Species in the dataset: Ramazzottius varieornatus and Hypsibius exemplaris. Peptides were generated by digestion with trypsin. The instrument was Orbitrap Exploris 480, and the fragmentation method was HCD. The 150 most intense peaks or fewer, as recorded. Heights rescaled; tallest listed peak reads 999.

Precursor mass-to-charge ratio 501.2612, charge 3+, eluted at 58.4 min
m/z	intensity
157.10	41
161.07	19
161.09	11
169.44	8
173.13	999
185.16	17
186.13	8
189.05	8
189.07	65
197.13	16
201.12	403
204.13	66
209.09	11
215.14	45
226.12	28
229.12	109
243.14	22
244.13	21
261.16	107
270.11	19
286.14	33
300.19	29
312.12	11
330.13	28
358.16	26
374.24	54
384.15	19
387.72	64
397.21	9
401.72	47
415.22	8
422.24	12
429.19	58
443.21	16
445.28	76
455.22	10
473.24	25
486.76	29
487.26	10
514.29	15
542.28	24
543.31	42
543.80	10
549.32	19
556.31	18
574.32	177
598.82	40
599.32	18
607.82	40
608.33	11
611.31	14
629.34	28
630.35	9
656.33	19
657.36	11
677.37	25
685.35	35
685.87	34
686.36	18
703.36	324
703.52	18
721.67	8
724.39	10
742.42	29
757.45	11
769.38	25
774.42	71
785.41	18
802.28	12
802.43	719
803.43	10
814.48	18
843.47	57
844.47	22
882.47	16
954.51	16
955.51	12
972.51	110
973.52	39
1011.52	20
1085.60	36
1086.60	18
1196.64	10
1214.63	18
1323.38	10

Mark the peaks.
204.13: y2; 473.24: y5; 629.34: y6; 742.42: y7; 843.47: y8; 422.24: y8(2+); 972.51: y9; 486.76: y9(2+); 1085.60: y10; 543.31: y10(2+); 1214.63: y11; 607.82: y11(2+); 657.36: y12(2+); 685.87: y13(2+); 189.07: b2; 186.13: y2-H2O; 455.22: y5-H2O; 954.51: y9-H2O; 1196.64: y11-H2O; 598.82: y11-H2O(2+); 1011.52: b9-H2O; 161.07: a2; 487.26: y9(2+) isotope; 599.32: y11-H2O(2+) isotope; 608.33: y11(2+) isotope; 844.47: y8 isotope; 955.51: y9-H2O isotope; 973.52: y9 isotope; 1086.60: y10 isotope

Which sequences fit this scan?
MGVEIETIRPGDGK
Confidence: 98%
Likely co-fragmented peptide: SIVEEALNK (2+, m/z 501.78): 201.12: b2; 261.16: y2; 300.19: b3; 374.24: y3; 445.28: y4; 574.32: y5; 703.36: y6; 802.43: y7